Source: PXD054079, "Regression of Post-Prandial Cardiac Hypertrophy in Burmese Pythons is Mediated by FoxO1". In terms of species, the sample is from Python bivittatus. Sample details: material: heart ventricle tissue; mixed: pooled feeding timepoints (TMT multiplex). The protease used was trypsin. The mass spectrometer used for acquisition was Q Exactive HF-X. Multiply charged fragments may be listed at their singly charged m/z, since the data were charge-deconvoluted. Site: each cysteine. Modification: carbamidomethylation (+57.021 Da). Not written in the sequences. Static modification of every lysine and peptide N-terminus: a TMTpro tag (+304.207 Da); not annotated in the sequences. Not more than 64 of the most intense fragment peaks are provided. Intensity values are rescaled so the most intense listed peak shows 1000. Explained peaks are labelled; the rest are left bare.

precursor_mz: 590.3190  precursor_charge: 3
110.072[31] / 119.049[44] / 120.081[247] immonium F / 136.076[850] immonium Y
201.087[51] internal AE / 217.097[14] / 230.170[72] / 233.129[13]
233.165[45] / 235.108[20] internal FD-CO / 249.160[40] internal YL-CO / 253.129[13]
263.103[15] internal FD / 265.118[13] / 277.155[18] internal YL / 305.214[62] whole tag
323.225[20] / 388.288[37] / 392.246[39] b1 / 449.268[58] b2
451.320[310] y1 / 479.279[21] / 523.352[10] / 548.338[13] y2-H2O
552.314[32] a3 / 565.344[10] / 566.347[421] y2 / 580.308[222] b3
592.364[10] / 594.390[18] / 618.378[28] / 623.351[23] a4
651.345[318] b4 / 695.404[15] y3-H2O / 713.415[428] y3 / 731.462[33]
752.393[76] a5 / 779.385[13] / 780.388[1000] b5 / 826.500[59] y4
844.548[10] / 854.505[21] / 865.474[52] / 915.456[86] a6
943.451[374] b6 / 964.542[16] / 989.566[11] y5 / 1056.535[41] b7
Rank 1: SGMAEYLFDK
ID confidence: very strong, 99%
Share of listed intensity explained: 90%
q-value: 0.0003
From protein: Ferritin (FTH1, A0A9F2Q423)
Position in protein: 163-172
Taxon: Python bivittatus
Observed mass: 1767.935 Da